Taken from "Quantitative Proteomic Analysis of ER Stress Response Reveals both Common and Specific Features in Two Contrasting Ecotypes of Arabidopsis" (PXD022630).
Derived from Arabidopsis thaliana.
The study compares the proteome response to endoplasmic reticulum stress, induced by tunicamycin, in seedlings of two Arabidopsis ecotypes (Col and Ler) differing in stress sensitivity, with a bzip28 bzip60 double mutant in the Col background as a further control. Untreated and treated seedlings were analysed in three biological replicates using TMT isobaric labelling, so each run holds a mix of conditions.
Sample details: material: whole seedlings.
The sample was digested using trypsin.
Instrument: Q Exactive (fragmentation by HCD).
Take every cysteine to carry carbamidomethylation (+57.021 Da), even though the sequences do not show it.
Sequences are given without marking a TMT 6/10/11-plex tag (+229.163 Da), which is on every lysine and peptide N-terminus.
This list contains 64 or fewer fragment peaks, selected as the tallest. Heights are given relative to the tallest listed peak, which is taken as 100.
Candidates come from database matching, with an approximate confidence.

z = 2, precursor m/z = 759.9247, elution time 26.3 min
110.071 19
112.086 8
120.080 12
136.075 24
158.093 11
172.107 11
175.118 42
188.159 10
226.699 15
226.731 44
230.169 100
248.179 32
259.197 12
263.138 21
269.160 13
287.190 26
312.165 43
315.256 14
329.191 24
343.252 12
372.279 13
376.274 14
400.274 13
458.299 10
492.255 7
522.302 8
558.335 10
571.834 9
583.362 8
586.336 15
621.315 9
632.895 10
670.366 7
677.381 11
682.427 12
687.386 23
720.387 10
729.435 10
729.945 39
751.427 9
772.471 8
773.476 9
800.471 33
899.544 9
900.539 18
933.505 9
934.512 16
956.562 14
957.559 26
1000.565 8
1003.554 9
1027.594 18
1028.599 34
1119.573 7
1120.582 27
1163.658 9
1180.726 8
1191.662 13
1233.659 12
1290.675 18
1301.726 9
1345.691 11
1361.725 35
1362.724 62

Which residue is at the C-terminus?
Residue: arginine (R).

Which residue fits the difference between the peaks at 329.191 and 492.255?
Delta = 163.064; match: tyrosine (Y) (residue mass 163.063).

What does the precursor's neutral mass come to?
1517.835 Da, i.e. (m/z − 1.00728) × 2.

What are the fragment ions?
175.118 = y1+, 329.191 = y3+, 492.255 = y4+, 933.505 = y9+, 1119.573 = y11+, 287.190 = b1+, 400.274 = b2+, 586.336 = b4+, 687.386 = b5+, 800.471 = b6+, 899.544 = b7+, 956.562 = b8+, 1027.594 = b9+, 158.093 = y1-NH3+, 312.165 = y3-NH3+, 259.197 = a1+, 372.279 = a2+, 558.335 = a4+, 772.471 = a6+, 112.086 = immonium R-NH3, 136.075 = immonium Y, 230.169 = intact tag

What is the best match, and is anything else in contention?
GLGETLVGAYPGR (99%)

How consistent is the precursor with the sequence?
The m/z calculates to 759.9275, so the error is -3.7 ppm.

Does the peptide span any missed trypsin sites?
No missed sites.

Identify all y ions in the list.
y1, y3, y4, y9 and y11.

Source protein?
Alpha-glucan water dikinase 1, chloroplastic (GWD1, Q9SAC6), residues 1266 to 1278 (shared; other genes: 8).